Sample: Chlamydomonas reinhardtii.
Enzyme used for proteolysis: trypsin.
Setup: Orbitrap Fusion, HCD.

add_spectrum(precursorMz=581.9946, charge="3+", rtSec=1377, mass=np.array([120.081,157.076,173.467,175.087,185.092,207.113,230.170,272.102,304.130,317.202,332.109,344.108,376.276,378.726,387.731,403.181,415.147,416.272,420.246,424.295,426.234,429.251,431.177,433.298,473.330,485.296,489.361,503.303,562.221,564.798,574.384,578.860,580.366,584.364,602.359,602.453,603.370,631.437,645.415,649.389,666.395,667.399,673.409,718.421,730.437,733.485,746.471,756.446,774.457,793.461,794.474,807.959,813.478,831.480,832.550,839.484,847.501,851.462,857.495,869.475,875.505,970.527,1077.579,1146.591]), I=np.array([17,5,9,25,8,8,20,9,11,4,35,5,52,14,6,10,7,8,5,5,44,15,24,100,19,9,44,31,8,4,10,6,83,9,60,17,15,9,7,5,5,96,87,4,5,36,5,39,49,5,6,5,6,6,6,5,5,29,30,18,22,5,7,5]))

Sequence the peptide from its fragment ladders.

Since the precursor at m/z 581.9946 has charge 3+, its neutral mass is 1742.962 Da.

From a start of water plus a proton (19.018), the y ions read from the C-terminal end:
y1 376.276: +357.258 = K(+229.16)
y2 433.298: +57.022 = G
y3 580.366: +147.068 = F
y4 667.399: +87.033 = S
y 869.475: +202.076 = possibly A + M, or D + S, or T + T
y 970.527: +101.052 = T
The last y ion falls 773.44 short of MH+, which corresponds to a gap of unknown composition

b series, read from the N-terminus, starting from a proton (1.007):
b1 317.202: +316.195 = S with the terminal +229.16
b2 416.272: +99.070 = V
b3 503.303: +87.031 = S
b5 673.409: +170.106 = possibly A + V, or G + L/I
b6 774.457: +101.048 = T
b7 875.505: +101.048 = T
b 1077.579: +202.074 = possibly A + M, or D + S

So far the sequence reads [+229.1629]-SVS<gap 170.106>TT<gap 202.074>SFGK[+229.1629], with masses in place of the unread parts.

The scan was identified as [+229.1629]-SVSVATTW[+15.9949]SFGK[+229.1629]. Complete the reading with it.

Gap 170.106 -> VA (170.106)
Gap 202.074 -> W[+15.9949] (202.074)
The peptide's calculated mass is 1742.961 Da.

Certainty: 90%
Assignments: 120.081 imm(F), 230.170 whole tag, 304.130 internal TW[+15.9949], 317.202 b1, 376.276 y1, 416.272 b2, 426.234 y5-H2O(2+), 433.298 y2, 485.296 b3-H2O, 503.303 b3, 580.366 y3, 584.364 b4-H2O, 645.415 a5, 649.389 y4-H2O, 667.399 y4, 673.409 b5, 756.446 b6-H2O, 774.457 b6, 851.462 y5-H2O, 857.495 b7-H2O, 869.475 y5, 875.505 b7, 970.527 y6, 1077.579 b8, 1146.591 b9-H2O